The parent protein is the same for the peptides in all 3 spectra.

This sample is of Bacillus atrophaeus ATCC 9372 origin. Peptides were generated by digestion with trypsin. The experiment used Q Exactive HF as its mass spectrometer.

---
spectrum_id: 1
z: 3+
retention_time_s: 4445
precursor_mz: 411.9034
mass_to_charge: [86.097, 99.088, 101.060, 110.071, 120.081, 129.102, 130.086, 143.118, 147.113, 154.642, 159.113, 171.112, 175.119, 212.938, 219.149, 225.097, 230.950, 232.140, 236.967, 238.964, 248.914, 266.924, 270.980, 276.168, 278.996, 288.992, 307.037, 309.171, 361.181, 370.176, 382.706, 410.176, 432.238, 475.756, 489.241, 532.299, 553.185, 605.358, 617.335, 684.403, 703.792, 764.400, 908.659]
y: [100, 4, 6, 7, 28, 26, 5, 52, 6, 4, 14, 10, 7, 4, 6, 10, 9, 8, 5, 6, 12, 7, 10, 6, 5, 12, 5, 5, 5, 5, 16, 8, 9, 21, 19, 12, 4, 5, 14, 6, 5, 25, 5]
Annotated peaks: 175.12: y1 +R | 232.14: y2 +G | 361.18: y3 +E | 489.24: y4 +Q | 617.34: y5 +K | 309.17: y5(2+) | 764.40: y6 +F | 382.71: y6(2+) | 432.24: y7(2+) +V | 475.76: y8(2+) +S | 532.30: y9(2+) +L | 171.11: b2 +GL | 143.12: a2 | 276.17: int(FK) | 86.10: Imm-L/I | 120.08: Imm-F
Proposed peptides:
1) GLLSVFKQEGR - high

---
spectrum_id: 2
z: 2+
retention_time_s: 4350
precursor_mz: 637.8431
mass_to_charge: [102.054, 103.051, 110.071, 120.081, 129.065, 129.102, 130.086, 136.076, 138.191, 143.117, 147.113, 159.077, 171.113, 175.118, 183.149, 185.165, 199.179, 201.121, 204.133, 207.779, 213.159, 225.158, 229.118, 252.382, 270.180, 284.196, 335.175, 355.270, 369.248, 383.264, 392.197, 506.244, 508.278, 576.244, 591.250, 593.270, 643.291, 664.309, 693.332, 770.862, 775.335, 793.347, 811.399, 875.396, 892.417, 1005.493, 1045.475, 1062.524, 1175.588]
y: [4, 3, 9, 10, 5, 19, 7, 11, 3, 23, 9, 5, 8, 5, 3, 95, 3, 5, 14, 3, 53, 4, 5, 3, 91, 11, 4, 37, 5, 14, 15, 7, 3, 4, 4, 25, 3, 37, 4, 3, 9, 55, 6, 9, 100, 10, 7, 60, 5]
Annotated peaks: 147.11: y1 +K | 204.13: y2 +G | 335.18: y3 +M | 392.20: y4 +G | 506.24: y5 +N | 593.27: y6 +S | 664.31: y7 +A | 793.35: y8 +E | 892.42: y9 +V | 1005.49: y10 +I | 1062.52: y11 +G | 213.16: b2 +VL | 270.18: b3 +G | 383.26: b4 +I | 129.10: y1-18 | 130.09: y1-17 | 576.24: y6-17 | 775.34: y8-18 | 875.40: y9-17 | 185.17: a2 | 355.27: a4 | 143.12: int(LG-28) | 159.08: int(AS) | 171.11: int(LG) | 201.12: int(VE-28) | 229.12: int(VE) | 284.20: int(LGI) | 102.05: Imm-E
Proposed peptides:
1) VLGIVEASNGMGK - high

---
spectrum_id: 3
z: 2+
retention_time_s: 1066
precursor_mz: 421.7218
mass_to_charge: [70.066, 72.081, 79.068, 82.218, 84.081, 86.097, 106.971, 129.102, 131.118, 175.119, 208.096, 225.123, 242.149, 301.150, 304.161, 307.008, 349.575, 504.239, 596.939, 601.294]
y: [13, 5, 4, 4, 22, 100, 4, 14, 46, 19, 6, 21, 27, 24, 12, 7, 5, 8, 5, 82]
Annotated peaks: 175.12: y1 +R | 304.16: y2 +E | 504.24: y4 +AE | 601.29: y5 +P | 301.15: y5(2+) | 242.15: b2 +LQ | 225.12: b2-17 | 70.07: Imm-P | 86.10: Imm-L/I
Proposed peptides:
1) LQPAEER - high

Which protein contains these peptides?
Efflux transporter (BATR1942_03125, A0ABM5LUR3).

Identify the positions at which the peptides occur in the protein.
VLGIVEASNGMGK (136-148), GLLSVFKQEGR (203-213), LQPAEER (412-418).

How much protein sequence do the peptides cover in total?
Sequence coverage is 7% (31 of 418 residues).